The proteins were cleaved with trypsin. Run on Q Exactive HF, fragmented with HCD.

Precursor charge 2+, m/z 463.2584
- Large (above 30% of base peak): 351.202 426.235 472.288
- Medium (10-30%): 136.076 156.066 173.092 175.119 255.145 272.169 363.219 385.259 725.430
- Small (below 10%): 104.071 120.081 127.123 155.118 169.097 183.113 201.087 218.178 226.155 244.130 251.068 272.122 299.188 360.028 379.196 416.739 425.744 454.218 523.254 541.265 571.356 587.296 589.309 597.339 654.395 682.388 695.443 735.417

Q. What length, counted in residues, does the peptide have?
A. A total of 9 residues.

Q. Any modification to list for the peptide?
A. Yes, report dehydration on T4.

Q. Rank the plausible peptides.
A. AEAT(-18.01)VIPSR
Est. probability: 85%
Competing matches: anything else - 15%

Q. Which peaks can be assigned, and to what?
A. 155.118 is int T(-18.01)V-CO | 173.092 is a2 | 175.119 is y1 | 183.113 is int T(-18.01)V | 201.087 is b2 | 244.130 is a3 | 272.122 is b3 | 363.219 is y7(2+) | 472.288 is y4 | 571.356 is y5 | 654.395 is y6 | 725.430 is y7

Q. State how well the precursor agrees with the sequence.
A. Theory gives m/z 463.2587; the error is then -0.7 ppm.